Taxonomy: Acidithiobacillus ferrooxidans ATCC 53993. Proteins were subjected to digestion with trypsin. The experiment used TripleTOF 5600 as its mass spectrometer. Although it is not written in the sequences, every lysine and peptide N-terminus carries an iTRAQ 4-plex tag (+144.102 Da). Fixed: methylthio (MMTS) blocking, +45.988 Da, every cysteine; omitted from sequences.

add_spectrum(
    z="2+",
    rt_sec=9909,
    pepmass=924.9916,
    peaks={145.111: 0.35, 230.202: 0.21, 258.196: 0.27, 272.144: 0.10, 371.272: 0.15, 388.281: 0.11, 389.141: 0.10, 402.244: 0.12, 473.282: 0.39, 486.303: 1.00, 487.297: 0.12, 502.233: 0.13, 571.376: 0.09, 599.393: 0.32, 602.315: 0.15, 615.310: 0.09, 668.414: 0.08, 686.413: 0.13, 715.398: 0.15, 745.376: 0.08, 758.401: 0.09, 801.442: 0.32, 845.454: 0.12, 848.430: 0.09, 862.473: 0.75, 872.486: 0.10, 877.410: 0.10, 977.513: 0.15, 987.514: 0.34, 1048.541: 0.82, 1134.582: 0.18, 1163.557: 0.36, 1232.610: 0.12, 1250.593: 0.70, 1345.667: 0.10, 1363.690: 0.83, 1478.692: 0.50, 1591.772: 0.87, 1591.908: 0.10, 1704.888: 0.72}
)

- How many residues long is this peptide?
  The peptide has 15 residues.

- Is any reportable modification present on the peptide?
  No, nothing to report.

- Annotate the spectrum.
  402.244 [y3 +LNR]; 473.282 [y4 +A]; 602.315 [y5 +E]; 715.398 [y6 +L]; 862.473 [y7 +F]; 977.513 [y8 +D]; 1048.541 [y9 +A]; 1163.557 [y10 +D]; 1250.593 [y11 +S]; 1363.690 [y12 +L]; 1478.692 [y13 +D]; 1591.772 [y14 +L]; 258.196 [b1 +I]; 371.272 [b2 +L]; 486.303 [b3 +D]; 599.393 [b4 +L]; 686.413 [b5 +S]; 801.442 [b6 +D]; 872.486 [b7 +A]; 987.514 [b8 +D]; 1134.582 [b9 +F]; 845.454 [y7-17]; 1232.610 [y11-18]; 1345.667 [y12-18]; 668.414 [b5-18]; 230.202 [a1]

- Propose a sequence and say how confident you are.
  ILDLSDADFLEALNR
Posterior probability: 0.99

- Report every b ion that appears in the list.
  b1, b2, b3, b4, b5, b6, b7, b8 and b9.

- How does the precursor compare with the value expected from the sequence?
  That is an error of -3.5 ppm, since the calculated m/z is 924.9948.

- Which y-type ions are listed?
  y3, y4, y5, y6, y7, y8, y9, y10, y11, y12, y13 and y14.